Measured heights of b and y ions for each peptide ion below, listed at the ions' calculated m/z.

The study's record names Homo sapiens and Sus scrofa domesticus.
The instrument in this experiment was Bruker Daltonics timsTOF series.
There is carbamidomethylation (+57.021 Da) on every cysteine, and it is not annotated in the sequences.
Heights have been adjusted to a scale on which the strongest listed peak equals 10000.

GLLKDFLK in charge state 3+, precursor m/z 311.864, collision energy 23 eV
260.197, 5000 = y(2); 325.697, 10000 = y(5)^2; 382.239, 5859 = y(6)^2; 407.265, 5073 = y(3); 522.292, 6641 = y(4);
527.319, 3215 = b(5); 650.387, 8857 = y(5); 763.471, 3000 = y(6)

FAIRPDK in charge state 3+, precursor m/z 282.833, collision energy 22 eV
262.140, 5503 = y(2); 332.197, 6577 = b(3); 350.211, 5771 = y(6)^2; 359.193, 9263 = y(3); 515.294, 10000 = y(4);
628.378, 5640 = y(5)

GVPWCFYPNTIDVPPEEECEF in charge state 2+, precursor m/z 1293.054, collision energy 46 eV
440.229, 1140 = b(4); 455.159, 6328 = y(3); 584.202, 7090 = y(4); 600.260, 6836 = b(5); 713.245, 8989 = y(5);
747.328, 9116 = b(6); 910.392, 5190 = b(7); 939.340, 10000 = y(7); 1036.393, 6963 = y(8); 1135.461, 3164 = y(9);
1250.488, 6709 = y(10); 1335.619, 5063 = b(11); 1549.714, 2532 = b(13); 1675.716, 1898 = y(14)

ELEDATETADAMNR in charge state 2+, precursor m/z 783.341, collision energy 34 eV
243.134, 6499 = b(2); 289.162, 3501 = y(2); 372.177, 5752 = b(3); 420.202, 8169 = y(3); 487.203, 6665 = b(4);
491.239, 5752 = y(4); 558.241, 8501 = b(5); 606.266, 7085 = y(5); 659.288, 1833 = b(6); 677.304, 4917 = y(6);
778.351, 10000 = y(7); 788.331, 4167 = b(7); 889.379, 4084 = b(8); 907.394, 5835 = y(8); 960.416, 1833 = b(9);
1008.441, 3667 = y(9); 1079.479, 1666 = y(10); 1146.480, 4250 = b(11); 1194.505, 1666 = y(11); 1323.548, 2250 = y(12)

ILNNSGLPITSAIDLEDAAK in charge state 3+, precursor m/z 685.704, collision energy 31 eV
404.214, 8024 = y(4); 533.257, 10000 = y(5); 542.293, 4770 = b(5); 567.288, 5351 = y(11)^2; 599.315, 4302 = b(6);
646.341, 9185 = y(6); 672.356, 9653 = y(13)^2; 712.399, 5931 = b(7); 761.368, 7097 = y(7); 809.452, 6048 = b(8);
874.452, 7560 = y(8); 922.536, 1046 = b(9); 945.489, 4883 = y(9); 1032.521, 1163 = y(10); 1133.568, 3141 = y(11)

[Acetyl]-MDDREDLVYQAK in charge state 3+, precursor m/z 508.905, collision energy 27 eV
218.150, 4568 = y(2); 289.085, 5825 = b(2); 361.216, 10000 = y(6)^2; 509.272, 3623 = y(4); 560.213, 5747 = b(4);
608.340, 4802 = y(5); 618.815, 5986 = y(10)^2; 676.328, 6694 = y(11)^2; 721.424, 1969 = y(6); 804.283, 3779 = b(6);
917.367, 3464 = b(7)

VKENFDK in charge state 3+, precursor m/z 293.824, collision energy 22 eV
262.140, 5762 = y(2); 357.213, 7720 = b(3); 390.698, 10000 = y(6)^2; 409.208, 8477 = y(3); 471.256, 6523 = b(4);
523.251, 3479 = y(4); 652.294, 6846 = y(5)

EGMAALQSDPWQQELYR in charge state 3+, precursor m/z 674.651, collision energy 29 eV
318.112, 5430 = b(3); 389.149, 7808 = b(4); 418.717, 6953 = y(6)^2; 451.266, 10000 = y(3); 460.186, 5522 = b(5);
560.283, 9902 = y(8)^2; 573.270, 7236 = b(6); 580.309, 4666 = y(4); 661.312, 6665 = y(10)^2; 701.329, 4951 = b(7);
708.367, 8379 = y(5); 725.341, 9810 = y(11)^2; 788.361, 2095 = b(8); 836.426, 8667 = y(6); 903.388, 3618 = b(9);
1000.440, 5239 = b(10); 1119.558, 1904 = y(8); 1186.520, 857 = b(11)

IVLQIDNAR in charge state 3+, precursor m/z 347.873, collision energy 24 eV
213.160, 4893 = b(2); 326.244, 648 = b(3); 360.199, 5254 = y(3); 454.302, 6260 = b(4); 475.226, 10000 = y(4);
588.310, 5972 = y(5); 716.369, 4749 = y(6)

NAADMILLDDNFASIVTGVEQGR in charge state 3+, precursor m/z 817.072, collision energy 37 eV
360.199, 1694 = y(3); 372.151, 5791 = b(4); 373.693, 1639 = y(7)^2; 423.227, 5684 = y(8)^2; 479.769, 5190 = y(9)^2;
489.242, 4316 = y(4); 503.192, 3826 = b(5); 588.310, 5356 = y(5); 616.276, 4863 = b(6); 645.331, 7651 = y(6);
729.360, 3606 = b(7); 746.379, 10000 = y(7); 804.387, 4917 = y(15)^2; 842.444, 2788 = b(8); 845.448, 2186 = y(8);
917.471, 492 = y(17)^2; 958.532, 3279 = y(9); 974.013, 2131 = y(18)^2; 1045.564, 3279 = y(10); 1072.498, 2896 = b(10);
1186.541, 1366 = b(11); 1491.678, 1202 = b(14)

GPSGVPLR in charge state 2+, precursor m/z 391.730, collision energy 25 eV
242.114, 1890 = b(3); 299.135, 1661 = b(4); 385.256, 10000 = y(3); 484.324, 2378 = y(4); 541.346, 7852 = y(5);
628.378, 8765 = y(6); 725.430, 2183 = y(7)

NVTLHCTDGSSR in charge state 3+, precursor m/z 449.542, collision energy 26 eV
349.183, 4980 = y(3); 406.204, 3123 = y(4); 460.188, 10000 = y(8)^2; 516.730, 8101 = y(9)^2; 521.231, 2649 = y(5);
567.254, 3398 = y(10)^2; 622.279, 3320 = y(6); 782.310, 5771 = y(7); 919.369, 2610 = y(8)